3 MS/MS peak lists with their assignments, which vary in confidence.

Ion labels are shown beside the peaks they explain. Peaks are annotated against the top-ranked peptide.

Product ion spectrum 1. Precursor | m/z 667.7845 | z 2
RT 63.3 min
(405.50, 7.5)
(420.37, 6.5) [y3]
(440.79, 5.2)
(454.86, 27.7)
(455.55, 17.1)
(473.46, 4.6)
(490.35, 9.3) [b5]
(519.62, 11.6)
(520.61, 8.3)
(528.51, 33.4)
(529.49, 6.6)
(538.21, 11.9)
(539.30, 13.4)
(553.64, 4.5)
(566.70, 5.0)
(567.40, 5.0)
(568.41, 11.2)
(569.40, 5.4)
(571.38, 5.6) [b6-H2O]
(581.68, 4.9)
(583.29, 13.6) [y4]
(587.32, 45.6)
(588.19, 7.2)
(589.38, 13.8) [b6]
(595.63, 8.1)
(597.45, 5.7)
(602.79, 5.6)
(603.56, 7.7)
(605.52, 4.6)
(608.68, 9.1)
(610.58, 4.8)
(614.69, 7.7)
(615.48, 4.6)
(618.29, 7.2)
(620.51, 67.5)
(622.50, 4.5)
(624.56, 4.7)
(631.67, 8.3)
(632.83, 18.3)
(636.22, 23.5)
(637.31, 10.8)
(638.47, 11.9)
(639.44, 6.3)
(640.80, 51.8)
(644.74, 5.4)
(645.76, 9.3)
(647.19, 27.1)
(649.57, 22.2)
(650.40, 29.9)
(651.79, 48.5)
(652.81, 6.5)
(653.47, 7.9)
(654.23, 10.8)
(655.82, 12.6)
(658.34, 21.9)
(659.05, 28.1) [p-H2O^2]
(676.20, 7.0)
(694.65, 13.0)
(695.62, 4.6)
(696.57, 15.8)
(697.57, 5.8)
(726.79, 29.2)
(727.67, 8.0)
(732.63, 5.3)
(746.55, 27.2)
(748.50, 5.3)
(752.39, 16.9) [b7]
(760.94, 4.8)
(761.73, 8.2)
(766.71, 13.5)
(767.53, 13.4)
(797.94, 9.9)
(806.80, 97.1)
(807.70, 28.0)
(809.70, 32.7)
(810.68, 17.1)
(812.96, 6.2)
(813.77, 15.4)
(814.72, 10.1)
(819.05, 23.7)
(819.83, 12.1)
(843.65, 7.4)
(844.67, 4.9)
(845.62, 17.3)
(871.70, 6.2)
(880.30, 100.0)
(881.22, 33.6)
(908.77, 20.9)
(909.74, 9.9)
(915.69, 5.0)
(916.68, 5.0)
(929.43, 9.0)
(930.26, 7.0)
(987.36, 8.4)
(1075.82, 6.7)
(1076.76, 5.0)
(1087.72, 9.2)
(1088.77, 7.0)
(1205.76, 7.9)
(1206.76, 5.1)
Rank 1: SDDTAVYYC[+57.0215]AR[+14.0157], probability 40%
Measured neutral mass: 1333.554 Da

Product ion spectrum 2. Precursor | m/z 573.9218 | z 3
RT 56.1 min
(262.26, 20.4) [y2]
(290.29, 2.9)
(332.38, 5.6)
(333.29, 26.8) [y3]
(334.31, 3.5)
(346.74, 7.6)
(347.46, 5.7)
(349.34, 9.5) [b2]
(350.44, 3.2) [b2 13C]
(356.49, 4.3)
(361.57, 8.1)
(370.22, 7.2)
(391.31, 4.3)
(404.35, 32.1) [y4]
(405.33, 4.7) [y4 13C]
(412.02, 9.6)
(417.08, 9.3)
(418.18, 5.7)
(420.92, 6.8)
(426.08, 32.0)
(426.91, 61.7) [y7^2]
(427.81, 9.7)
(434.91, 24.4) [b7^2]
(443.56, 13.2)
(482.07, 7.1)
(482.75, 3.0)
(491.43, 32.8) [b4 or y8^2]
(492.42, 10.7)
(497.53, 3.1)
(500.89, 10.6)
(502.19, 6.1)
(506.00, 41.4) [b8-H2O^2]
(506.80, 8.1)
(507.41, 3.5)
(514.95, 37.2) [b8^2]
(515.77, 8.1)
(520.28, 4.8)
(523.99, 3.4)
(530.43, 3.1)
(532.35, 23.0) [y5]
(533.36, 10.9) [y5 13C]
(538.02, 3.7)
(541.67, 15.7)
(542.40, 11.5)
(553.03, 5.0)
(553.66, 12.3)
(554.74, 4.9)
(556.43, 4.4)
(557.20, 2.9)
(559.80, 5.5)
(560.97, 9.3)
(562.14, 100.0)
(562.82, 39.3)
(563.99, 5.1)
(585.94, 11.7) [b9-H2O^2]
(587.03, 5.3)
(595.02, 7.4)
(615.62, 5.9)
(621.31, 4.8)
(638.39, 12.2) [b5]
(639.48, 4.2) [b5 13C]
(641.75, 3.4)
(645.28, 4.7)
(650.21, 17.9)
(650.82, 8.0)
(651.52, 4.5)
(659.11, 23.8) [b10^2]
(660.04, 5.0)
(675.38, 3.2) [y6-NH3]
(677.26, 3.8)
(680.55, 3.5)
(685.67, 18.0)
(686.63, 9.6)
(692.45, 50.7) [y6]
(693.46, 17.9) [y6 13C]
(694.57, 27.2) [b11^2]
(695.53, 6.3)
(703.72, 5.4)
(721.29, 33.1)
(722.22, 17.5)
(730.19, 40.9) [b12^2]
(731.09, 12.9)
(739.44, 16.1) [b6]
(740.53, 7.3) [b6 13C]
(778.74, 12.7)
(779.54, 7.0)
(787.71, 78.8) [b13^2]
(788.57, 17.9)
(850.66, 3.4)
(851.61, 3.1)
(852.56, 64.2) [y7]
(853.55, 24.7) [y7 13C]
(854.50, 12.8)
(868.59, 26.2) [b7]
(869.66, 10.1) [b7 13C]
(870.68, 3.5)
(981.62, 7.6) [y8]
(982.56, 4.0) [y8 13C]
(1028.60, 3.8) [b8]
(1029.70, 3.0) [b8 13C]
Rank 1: YK[+57.0215]AAFTEC[+57.0215]C[+57.0215]QAADK, probability 60% / [+57.0215]-YKAAFTEC[+57.0215]C[+57.0215]QAADK, probability 15%
Measured neutral mass: 1718.744 Da

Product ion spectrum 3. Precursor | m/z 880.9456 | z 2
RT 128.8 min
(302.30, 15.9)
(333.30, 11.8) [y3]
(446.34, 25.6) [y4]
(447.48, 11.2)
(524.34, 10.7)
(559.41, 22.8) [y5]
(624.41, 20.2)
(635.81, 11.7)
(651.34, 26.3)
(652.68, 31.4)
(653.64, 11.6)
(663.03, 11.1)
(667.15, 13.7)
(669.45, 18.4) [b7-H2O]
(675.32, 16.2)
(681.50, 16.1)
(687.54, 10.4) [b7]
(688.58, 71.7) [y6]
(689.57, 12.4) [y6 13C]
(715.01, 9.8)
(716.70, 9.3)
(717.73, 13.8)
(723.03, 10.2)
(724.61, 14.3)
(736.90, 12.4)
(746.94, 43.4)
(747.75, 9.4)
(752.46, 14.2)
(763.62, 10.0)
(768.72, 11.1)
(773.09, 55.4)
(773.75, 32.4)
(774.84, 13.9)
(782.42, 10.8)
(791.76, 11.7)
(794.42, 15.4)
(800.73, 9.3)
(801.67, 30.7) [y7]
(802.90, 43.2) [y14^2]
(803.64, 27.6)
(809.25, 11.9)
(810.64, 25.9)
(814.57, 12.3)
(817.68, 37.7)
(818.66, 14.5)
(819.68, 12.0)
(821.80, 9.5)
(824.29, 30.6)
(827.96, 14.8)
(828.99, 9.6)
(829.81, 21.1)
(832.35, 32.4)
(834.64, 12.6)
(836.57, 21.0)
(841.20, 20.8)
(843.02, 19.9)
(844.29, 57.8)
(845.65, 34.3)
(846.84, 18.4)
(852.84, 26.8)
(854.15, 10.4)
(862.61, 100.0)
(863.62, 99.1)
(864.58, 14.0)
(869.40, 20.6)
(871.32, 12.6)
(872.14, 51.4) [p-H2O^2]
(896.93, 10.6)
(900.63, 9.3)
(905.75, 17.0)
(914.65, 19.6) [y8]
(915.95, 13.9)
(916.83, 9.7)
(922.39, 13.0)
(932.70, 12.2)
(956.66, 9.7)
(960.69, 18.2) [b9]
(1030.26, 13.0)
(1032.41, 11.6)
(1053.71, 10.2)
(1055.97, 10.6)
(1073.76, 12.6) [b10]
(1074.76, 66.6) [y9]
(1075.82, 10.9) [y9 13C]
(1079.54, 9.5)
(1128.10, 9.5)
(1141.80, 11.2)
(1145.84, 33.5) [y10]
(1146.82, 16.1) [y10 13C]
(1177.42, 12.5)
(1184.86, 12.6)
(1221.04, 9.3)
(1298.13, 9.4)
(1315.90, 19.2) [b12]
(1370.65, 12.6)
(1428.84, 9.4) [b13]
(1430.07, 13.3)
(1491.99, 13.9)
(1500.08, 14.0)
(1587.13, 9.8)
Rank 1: GVGTDE[+57.0215]AC[+57.0215]LIEILASR, probability 40% / GVGTD[+57.0215]EAC[+57.0215]LIEILASR, probability 30% / [+57.0215]-GVGTDEAC[+57.0215]LIEILASR, probability 5%
Measured neutral mass: 1759.877 Da

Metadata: Sample source (organism): Homo sapiens. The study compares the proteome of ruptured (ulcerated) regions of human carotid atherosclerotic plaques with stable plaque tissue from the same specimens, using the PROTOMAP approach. The proteins had been digested by trypsin. The fragmentation method was CID. Expect fragment mass errors of up to 0.5 m/z.